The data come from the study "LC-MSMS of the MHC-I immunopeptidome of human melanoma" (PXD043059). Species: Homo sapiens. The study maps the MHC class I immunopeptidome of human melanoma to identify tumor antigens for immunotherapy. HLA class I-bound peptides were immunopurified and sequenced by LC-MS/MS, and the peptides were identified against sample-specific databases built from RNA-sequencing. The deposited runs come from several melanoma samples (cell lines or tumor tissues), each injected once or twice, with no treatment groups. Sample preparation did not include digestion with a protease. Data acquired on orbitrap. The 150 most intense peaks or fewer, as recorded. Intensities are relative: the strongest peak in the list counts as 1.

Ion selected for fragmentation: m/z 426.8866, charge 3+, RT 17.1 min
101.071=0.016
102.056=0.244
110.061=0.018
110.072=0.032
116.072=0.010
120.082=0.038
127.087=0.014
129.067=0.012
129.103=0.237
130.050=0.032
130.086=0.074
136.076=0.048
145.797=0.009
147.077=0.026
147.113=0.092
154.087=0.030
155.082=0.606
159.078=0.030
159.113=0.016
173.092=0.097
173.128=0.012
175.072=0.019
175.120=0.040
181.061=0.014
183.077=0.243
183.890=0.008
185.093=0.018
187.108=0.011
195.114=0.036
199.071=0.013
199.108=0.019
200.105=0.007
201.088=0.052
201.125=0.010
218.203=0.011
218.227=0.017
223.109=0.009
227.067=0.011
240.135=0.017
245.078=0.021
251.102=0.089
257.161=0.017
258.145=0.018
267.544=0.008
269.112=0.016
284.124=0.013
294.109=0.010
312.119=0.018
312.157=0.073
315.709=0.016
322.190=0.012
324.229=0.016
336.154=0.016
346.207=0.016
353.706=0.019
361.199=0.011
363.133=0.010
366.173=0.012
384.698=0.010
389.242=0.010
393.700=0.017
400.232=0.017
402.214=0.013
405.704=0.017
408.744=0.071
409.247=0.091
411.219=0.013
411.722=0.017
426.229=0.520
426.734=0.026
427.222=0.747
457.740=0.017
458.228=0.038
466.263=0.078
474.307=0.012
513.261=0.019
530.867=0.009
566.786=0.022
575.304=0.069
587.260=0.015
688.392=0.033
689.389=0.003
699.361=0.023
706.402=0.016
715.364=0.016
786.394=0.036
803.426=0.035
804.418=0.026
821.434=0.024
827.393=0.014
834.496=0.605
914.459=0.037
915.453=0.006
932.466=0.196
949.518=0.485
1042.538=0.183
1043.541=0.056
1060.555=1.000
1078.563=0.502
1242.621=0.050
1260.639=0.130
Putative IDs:
  EAEDGFRKAQK - secure, 99%
Mods: none; Calculated mass: 1277.6364 Da; Error: +1.2 ppm; Share of listed intensity explained: 51%; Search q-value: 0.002
Matched peaks:
101.07,imm. Q
102.06,a1
120.08,imm. F
129.10,y1-H2O
130.09,y1-NH3
147.11,y1
173.09,a2
183.08,b2-H2O
200.11,AQ internal
201.09,b2
227.07,ED-H2O internal
245.08,ED internal
257.16,y2-H2O
258.15,y2-NH3
312.12,b3-H2O
315.71,y5(2+)
346.21,y3
361.20,GFR internal
389.24,y6(2+)
458.23,b8-H2O(2+)
466.26,y8-H2O(2+)
474.31,y4
566.79,y10-NH3(2+)
575.30,y10(2+)
834.50,y7
949.52,y8
1060.56,y9-H2O
1078.56,y9